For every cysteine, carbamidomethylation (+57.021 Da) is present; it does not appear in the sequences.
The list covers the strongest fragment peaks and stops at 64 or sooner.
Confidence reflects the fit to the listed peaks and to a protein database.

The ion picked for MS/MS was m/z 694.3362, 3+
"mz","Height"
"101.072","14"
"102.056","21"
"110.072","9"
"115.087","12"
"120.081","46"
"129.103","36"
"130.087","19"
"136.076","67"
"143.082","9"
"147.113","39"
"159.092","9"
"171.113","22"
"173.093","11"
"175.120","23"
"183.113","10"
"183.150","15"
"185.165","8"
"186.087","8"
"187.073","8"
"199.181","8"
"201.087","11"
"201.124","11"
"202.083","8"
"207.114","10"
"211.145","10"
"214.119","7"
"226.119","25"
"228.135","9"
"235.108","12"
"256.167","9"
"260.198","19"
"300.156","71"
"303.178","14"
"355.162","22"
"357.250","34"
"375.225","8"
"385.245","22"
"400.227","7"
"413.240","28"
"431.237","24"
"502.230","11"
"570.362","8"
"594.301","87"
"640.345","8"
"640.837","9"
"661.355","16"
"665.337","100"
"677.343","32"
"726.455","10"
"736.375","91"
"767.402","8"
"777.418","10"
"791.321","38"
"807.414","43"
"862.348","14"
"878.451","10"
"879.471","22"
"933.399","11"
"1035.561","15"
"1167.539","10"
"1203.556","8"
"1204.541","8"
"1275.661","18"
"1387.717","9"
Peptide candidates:
  LGEIPQEFSSDAAAAYQQR (99%)
Mods: none | Formula: C90H137N25O32 | Calculated mass: 2079.9861 Da | Intensity explained: 63% | Protein's organism: Trypanosoma brucei | Order taken from the database: L1-G2, P5-E7, S9-D11
Fragment assignments: immonium Q (101.072), immonium E (102.056), AA-CO internal (115.087), immonium F (120.081), immonium Y (136.076), AA internal (143.082), b2 (171.113), y1 (175.120), IP-CO internal (183.150), GE internal (187.073), FS-CO internal (207.114), IP internal (211.145), AAA internal (214.119), PQ internal (226.119), FS internal (235.108), b3 (300.156), y2 (303.178), PQE internal (355.162), a4 (385.245), b4 (413.240), y3 (431.237), PQEF internal (502.230), y4 (594.301), y5 (665.337), y6 (736.375), b7 (767.402), y7 (807.414), y8 (878.451), y11 (1167.539), b11 (1203.556)

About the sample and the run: The sample under study is from Trypanosoma brucei. The sample: material: cells; time: bloodstream form. For digestion, trypsin was used. The mass spectrometer was Q Exactive. The software merged each recognised isotope cluster into one peak at charge 1.